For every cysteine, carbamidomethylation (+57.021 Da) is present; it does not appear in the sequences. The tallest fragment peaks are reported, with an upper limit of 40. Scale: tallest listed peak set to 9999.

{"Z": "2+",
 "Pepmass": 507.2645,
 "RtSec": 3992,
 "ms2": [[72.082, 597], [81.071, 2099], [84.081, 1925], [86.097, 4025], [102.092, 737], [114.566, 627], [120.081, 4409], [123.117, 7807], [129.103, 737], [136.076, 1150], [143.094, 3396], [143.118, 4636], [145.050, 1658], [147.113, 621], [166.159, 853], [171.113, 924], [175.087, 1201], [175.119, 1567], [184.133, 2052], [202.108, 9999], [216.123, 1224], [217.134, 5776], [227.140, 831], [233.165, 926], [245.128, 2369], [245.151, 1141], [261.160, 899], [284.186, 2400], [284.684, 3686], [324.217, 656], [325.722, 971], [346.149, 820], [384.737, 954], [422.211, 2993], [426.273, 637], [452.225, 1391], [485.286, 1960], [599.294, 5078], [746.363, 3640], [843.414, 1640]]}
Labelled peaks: 175.119 [y1], 452.225 [y3], 599.294 [y4], 746.363 [y5], 843.414 [y6], 422.211 [y6++], 171.113 [b2], 143.118 [a2], 86.097 [immonium L/I], 120.081 [immonium F], 136.076 [immonium Y]
Peptide candidates:
#1 GLPFFYNR	firm, 99%
Theoretical neutral mass: 1012.5131 Da
Error: +1.4 ppm
Explained intensity: 35%
Backbone bonds with an ion: 5 of 7
Residues the ladder does not order: G1-L2, Y6-N7

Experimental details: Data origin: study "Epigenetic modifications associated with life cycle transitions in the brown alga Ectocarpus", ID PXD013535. The origin of the sample is Ectocarpus siliculosus. The sample: strain: Ec32; material: histones from isolated nuclei; extract: acid-extracted histones, SDS-PAGE gel band, protease digest. Peptides were produced with trypsin as the protease. The mass spectrometer used was Q Exactive HF-X, with HCD as the fragmentation method.